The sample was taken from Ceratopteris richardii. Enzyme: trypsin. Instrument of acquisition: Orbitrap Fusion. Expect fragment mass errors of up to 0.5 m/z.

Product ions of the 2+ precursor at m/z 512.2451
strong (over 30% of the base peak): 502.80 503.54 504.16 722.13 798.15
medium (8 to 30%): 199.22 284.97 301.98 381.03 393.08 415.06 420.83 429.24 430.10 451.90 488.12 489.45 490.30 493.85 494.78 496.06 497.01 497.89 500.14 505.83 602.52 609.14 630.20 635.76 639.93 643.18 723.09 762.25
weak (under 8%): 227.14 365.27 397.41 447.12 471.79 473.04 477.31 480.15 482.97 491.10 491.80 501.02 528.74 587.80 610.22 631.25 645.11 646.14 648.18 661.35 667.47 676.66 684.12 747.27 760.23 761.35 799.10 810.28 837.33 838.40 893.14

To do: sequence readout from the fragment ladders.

The precursor's neutral mass is 1022.476 Da, given m/z 512.2451 and charge 2+.

Reading from the C-terminal end, the y series starts at water plus a proton (19.018):
y ion 381.03: +362.01 = a gap that this step does not resolve
y ion 496.06: +115.03 = D
y ion 609.14: +113.08 = L/I
y ion 722.13: +112.99 = L/I
y ion 837.33: +115.20 = D
Gap between the last y ion and the whole peptide (MH+): 186.15 = W

The b ladder begins at 1.007 (a proton) and is read from the N-terminus:
b2 301.98: +300.97 = possibly D + W
b3 415.06: +113.08 = L/I
b5 643.18: +228.12 = possibly D + L/I, or E + V, or M + P, or N + N
What remains between the final b ion and the whole peptide (MH+, less water)? 362.29 = a gap that this step does not resolve

Partial sequence: WDLLD[gap 362.01]. Mass does not tell L from I, so L stands for either.

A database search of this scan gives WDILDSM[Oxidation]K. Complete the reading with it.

362.01 Da is SM[Oxidation]K, whose residues add up to 362.162.
Its calculated mass is 1022.474 Da, and the precursor gives 1022.476.

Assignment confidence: 99%
Interpreted peaks:
  301.98 b(2)
  381.03 y(3)
  415.06 b(3)
  496.06 y(4)
  500.14 a(4)
  503.54 parent-H2O 2+
  504.16 parent-NH3 2+
  609.14 y(5)
  610.22 y(5) M+1
  643.18 b(5)
  722.13 y(6)
  723.09 y(6) M+1
  837.33 y(7)
  838.40 y(7) M+1